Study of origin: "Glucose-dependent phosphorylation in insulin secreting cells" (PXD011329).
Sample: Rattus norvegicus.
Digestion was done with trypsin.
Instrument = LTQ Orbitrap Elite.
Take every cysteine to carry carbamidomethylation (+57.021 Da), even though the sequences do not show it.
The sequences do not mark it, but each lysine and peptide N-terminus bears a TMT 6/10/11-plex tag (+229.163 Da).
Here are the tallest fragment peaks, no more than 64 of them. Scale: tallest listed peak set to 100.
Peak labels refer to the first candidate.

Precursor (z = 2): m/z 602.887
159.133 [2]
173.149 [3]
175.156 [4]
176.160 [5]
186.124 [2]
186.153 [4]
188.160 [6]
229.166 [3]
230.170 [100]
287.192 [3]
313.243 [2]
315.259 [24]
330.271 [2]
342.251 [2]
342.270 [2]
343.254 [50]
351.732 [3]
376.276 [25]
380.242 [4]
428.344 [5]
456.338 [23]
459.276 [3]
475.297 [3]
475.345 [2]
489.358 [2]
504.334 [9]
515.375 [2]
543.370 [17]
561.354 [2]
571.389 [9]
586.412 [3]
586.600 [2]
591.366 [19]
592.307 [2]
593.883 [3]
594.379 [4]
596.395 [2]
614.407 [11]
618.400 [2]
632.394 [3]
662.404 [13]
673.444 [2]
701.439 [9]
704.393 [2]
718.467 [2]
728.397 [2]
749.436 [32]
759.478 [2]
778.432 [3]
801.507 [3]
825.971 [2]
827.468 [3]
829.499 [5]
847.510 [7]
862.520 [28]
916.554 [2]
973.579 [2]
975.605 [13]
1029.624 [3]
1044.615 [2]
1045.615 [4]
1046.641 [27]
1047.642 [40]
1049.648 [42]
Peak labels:
m/z 376.276: y1 +K
m/z 504.334: y2 +Q
m/z 591.366: y3 +S
m/z 662.404: y4 +A
m/z 749.436: y5 +S
m/z 862.520: y6 +L
m/z 343.254: b1 +L
m/z 456.338: b2 +L
m/z 543.370: b3 +S
m/z 614.407: b4 +A
m/z 701.439: b5 +S
m/z 829.499: b6 +Q
m/z 596.395: b4-H2O
m/z 315.259: a1
m/z 428.344: a2
m/z 515.375: a3
m/z 586.412: a4
m/z 673.444: a5
m/z 801.507: a6
m/z 593.883: prec-H2O 2+
m/z 594.379: prec-NH3 2+
m/z 230.170: tag ion
Proposed sequence: LLSASQK
Certainty: secure
Next best: none close
PTMs: only the fixed ones
Chemical formula: C48[13C]8H99N11[15N]2O15
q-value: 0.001
Protein: Cytochrome c oxidase subunit 4 isoform 1, mitochondrial (Cox4i1, P10888)
Residues: 54-60
Organism: Rattus norvegicus
Precursor neutral mass: 1203.759 Da